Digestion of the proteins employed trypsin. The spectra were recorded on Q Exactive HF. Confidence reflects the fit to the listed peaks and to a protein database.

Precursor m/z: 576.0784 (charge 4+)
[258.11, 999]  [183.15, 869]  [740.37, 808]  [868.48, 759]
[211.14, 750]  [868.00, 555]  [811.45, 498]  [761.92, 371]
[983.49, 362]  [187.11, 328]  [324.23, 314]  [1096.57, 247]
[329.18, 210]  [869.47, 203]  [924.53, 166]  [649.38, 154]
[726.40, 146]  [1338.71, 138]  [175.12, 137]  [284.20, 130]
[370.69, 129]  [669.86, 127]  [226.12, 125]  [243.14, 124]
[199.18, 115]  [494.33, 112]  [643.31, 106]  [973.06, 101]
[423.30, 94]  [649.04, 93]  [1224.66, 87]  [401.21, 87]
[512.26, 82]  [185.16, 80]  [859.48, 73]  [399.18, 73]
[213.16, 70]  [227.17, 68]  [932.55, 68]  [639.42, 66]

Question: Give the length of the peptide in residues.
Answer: Its length is 22 residues.

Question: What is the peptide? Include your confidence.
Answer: {"AADVPIIVAINKIDKPGANPER": "99%"}

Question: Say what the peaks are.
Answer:
175.12 y1
401.21 y3
643.31 y6
740.37 y7
370.69 y7²⁺
983.49 y9
1096.57 y10
1224.66 y11
1338.71 y12
669.86 y12²⁺
726.40 y13²⁺
761.92 y14²⁺
811.45 y15²⁺
868.00 y16²⁺
924.53 y17²⁺
973.06 y18²⁺
649.04 y18³⁺
258.11 b3
859.48 y16-NH3²⁺
183.15 int(PI-CO)
185.16 int(IV-CO)
199.18 int(II-CO)
211.14 int(PI)
213.16 int(IV)
226.12 int(PGA)
227.17 int(II)
243.14 int(NK)
284.20 int(IVA)
324.23 int(PII)
423.30 int(VPII)
494.33 int(PIIVA)
649.38 y18³⁺+i

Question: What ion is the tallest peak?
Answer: The peak at m/z 258.11 belongs to b3, i.e. the first 3 residues (AAD), charge 1+.

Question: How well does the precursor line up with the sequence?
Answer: The m/z calculates to 576.0786, so the error is -0.3 ppm.

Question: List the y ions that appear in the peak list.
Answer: y1, y3, y6, y7, y9, y10, y11, y12, y13, y14, y15, y16, y17 and y18.